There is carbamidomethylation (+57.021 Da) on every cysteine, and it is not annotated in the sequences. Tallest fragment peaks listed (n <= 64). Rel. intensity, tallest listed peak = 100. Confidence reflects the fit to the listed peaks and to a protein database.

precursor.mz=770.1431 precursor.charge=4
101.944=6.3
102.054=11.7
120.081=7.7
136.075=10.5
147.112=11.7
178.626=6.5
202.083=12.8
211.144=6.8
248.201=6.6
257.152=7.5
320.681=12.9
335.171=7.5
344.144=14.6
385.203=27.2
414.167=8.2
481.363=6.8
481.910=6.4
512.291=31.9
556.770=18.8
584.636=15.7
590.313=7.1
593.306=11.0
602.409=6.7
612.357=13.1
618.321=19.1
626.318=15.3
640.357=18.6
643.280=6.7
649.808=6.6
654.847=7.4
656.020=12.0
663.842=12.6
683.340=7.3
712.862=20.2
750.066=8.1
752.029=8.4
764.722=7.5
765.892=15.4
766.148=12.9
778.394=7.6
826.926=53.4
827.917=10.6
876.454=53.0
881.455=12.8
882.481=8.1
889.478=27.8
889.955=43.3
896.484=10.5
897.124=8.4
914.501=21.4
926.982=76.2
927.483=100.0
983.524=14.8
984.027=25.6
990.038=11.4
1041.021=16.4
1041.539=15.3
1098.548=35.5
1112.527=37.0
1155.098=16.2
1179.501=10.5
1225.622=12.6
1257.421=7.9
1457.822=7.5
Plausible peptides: {"NRLQQELDDLTVDLDHQRQVASNLEK": "99%"}
Monoisotopic mass: 3076.5538 Da
Mass error: -3.4 ppm
Explained intensity: 68%
Cleavages seen: 13 of 25
Protein: Myosin-10 (MYH10, P35580)
Residues: 1423-1448
Organism: Homo sapiens
Neutral mass: 3076.543 Da
Stretches of unproven order: N1-Q4, D13-L14, D15-A21, S22-N23, L24-E25
Ions assigned:
102.054: imm(E)
147.112: y1
202.083: SN internal
320.681: b5 2+
344.144: LDD internal
385.203: b6 2+
512.291: b4
556.770: b9 2+
584.636: y15 3+
590.313: y5
612.357: a5
618.321: y16 3+
640.357: b5
656.020: y17 3+
663.842: b11 2+
712.862: y12 2+
765.892: precursor-NH3 4+
766.148: precursor-NH3 4+ iso1
826.926: y14 2+
876.454: y15 2+
882.481: b7
897.124: b23 3+
926.982: y16 2+
927.483: y16 2+ iso1
983.524: y17 2+
984.027: y17 2+ iso1
1041.021: y18 2+
1098.548: y19 2+
1112.527: b9
1155.098: y20 2+
1225.622: b10

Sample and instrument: Organism: Homo sapiens. Proteolysis was carried out with trypsin. Fragmentation type: HCD.